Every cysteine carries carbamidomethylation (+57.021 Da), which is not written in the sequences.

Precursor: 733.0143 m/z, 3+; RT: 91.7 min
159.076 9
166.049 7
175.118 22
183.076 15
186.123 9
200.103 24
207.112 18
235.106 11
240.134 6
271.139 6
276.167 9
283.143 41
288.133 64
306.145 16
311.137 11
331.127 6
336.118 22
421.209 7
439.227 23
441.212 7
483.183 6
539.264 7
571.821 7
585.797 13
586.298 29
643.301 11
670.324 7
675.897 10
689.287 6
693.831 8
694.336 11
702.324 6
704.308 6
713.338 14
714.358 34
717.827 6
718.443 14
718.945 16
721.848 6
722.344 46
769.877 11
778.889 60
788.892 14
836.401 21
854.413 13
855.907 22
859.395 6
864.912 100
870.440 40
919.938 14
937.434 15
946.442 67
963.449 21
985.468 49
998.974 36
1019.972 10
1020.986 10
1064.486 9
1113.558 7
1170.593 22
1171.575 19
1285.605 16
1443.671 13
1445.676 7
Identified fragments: y(1)+ = 175.12, y(2)+ = 276.17, y(3)+ = 439.23, y(4)+ = 586.30, y(5)+ = 714.36, y(7)+ = 870.44, y(8)+ = 985.47, y(9)+ = 1113.56, y(10)+ = 1170.59, y(10)++ = 585.80, y(11)+ = 1285.61, y(11)++ = 643.30, y(12)++ = 693.83, y(13)+ = 1443.67, y(13)++ = 722.34, y(14)++ = 778.89, y(15)++ = 836.40, y(16)++ = 864.91, y(17)++ = 946.44, y(18)++ = 1019.97, b(2)+ = 159.08, b(3)+ = 306.15, y(13)-H2O++ = 713.34, y(14)-H2O++ = 769.88, y(16)-H2O++ = 855.91, y(17)-H2O++ = 937.43, b(3)-H2O+ = 288.13, internal-GK = 186.12, internal-SF-CO = 207.11, internal-SF = 235.11, internal-FY-CO = 283.14, internal-FY = 311.14, internal-YGD = 336.12, internal-FYGD = 483.18, y(12)++ 13C = 694.34
Match: ASFYGDLGTN(deam)GKDGVQFYTR
Posterior probability: 99%
Other candidates: -
Modifications: deamidation on N10; Elemental formula: C98H141N25O33; Mass error: +4.0 ppm; Share of listed intensity explained: 73%; Cleavages seen: 17 of 19; Protein match: Malonate-semialdehyde dehydrogenase (iolA, A0ABN3Z6U2); Location: 456-475; Species: Bacillus atrophaeus

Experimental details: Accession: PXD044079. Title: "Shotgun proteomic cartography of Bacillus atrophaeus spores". Sample species: Bacillus atrophaeus ATCC 9372. Spore proteins briefly migrated on SDS-PAGE, excised as a single band, trypsin digested, and analysed by LC-MS/MS on a Q Exactive HF. The sample: strain: ATCC 9372; material: spores; extract: SDS-PAGE single band, trypsin digest. Digestion enzyme: trypsin. Acquisition was done on Q Exactive HF.